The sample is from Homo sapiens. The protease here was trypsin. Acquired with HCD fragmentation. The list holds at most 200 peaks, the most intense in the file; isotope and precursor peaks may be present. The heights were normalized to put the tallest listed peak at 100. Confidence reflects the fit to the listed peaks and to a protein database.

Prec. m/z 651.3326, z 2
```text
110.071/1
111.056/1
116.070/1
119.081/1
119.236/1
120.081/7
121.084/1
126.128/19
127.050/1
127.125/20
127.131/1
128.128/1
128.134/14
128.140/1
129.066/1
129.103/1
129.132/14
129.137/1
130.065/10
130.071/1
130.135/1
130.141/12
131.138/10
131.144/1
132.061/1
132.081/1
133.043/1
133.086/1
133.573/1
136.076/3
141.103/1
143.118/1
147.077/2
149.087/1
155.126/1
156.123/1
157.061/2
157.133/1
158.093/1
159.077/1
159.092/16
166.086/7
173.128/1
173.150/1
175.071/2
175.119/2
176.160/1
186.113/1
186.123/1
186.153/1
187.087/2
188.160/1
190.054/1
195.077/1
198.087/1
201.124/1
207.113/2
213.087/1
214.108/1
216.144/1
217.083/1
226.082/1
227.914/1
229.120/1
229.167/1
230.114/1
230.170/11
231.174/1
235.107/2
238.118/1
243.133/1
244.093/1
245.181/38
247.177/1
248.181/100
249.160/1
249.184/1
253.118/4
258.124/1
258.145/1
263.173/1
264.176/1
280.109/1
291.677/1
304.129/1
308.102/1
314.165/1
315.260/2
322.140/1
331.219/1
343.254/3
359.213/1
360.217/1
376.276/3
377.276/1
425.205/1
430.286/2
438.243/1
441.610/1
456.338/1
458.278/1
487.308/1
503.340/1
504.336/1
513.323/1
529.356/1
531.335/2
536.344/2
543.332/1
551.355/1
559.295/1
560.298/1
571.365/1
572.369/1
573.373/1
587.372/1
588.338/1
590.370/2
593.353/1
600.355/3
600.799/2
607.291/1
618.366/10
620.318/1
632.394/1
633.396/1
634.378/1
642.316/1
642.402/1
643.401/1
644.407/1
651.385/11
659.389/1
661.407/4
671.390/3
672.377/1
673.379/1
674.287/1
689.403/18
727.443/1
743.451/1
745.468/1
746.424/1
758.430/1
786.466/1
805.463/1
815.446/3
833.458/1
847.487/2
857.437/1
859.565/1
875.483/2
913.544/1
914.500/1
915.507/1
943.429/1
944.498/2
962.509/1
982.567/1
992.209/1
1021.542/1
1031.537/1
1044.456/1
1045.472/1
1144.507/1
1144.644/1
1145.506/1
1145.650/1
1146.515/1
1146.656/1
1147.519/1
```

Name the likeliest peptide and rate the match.
1. (tmt)-ISTSAWSSSF [99%]

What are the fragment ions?
120.081 immonium F, 121.084 immonium F M+1, 126.128 reporter, 127.125 reporter, 127.131 reporter, 128.128 reporter, 128.134 reporter, 128.140 reporter, 129.132 reporter, 129.137 reporter, 130.135 reporter, 130.141 reporter, 131.138 reporter, 131.144 reporter, 159.092 immonium W, 166.086 y1+, 230.170 whole tag, 231.174 whole tag M+1, 235.107 y2-H2O+, 253.118 y2+, 315.260 a1+, 322.140 y3-H2O+, 343.254 b1+, 430.286 b2+, 503.340 a3+, 513.323 b3-H2O+, 531.335 b3+, 590.370 a4+, 600.355 b4-H2O+, 618.366 b4+, 661.407 a5+, 671.390 b5-H2O+, 689.403 b5+, 847.487 a6+, 875.483 b6+, 944.498 b7-H2O+, 962.509 b7+, 1031.537 b8-H2O+